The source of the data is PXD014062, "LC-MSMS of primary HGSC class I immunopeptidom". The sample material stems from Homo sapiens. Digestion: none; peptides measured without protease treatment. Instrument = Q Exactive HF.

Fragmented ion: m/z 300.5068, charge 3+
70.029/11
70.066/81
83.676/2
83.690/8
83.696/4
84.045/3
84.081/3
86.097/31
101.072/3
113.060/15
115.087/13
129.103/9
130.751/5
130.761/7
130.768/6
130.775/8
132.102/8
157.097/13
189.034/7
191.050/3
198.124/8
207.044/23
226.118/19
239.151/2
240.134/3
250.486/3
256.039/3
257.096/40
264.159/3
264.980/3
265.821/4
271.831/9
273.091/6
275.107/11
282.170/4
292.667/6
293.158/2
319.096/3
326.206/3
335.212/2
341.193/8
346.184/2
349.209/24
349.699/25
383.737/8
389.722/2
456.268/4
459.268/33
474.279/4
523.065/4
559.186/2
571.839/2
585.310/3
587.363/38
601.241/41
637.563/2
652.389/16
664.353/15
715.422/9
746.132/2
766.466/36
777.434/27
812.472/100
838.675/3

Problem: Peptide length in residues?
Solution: 9 residues.

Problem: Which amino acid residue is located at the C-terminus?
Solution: L/I (leucine or isoleucine).

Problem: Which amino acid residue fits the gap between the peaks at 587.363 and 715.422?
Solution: Here the gap is 128.059, a match for glutamine (Q) with its residue mass of 128.059.

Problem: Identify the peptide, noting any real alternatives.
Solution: SPQKGRGGL
Chance of being right: 0.98
Lower-ranked matches: none

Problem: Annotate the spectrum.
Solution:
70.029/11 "?"
70.066/81 "immonium P"
83.676/2 "?"
83.690/8 "?"
83.696/4 "?"
84.045/3 "immonium Q-NH3"
84.081/3 "immonium K-NH3"
86.097/31 "immonium L/I"
101.072/3 "immonium Q"
113.060/15 "?"
115.087/13 "?"
129.103/9 "?"
130.751/5 "?"
130.761/7 "?"
130.768/6 "?"
130.775/8 "?"
132.102/8 "y1"
157.097/13 "a2"
189.034/7 "?"
191.050/3 "?"
198.124/8 "int. PQ-CO"
207.044/23 "?"
226.118/19 "int. PQ"
239.151/2 "?"
240.134/3 "?"
250.486/3 "?"
256.039/3 "?"
257.096/40 "?"
264.159/3 "?"
264.980/3 "?"
265.821/4 "?"
271.831/9 "?"
273.091/6 "?"
275.107/11 "?"
282.170/4 "?"
292.667/6 "?"
293.158/2 "?"
319.096/3 "?"
326.206/3 "?"
335.212/2 "?"
341.193/8 "?"
346.184/2 "?"
349.209/24 "?"
349.699/25 "y7-NH3++"
383.737/8 "?"
389.722/2 "?"
456.268/4 "?"
459.268/33 "y5"
474.279/4 "?"
523.065/4 "?"
559.186/2 "?"
571.839/2 "?"
585.310/3 "?"
587.363/38 "y6"
601.241/41 "?"
637.563/2 "?"
652.389/16 "?"
664.353/15 "?"
715.422/9 "y7"
746.132/2 "?"
766.466/36 "?"
777.434/27 "?"
812.472/100 "y8"
838.675/3 "?"

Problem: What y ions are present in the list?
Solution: y1, y5, y6, y7 and y8.

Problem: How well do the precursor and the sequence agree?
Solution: The expected m/z is 300.5068, making the error +0.1 ppm.

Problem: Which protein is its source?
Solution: Transcription factor 21 (TCF21, O43680), residues 48 to 56.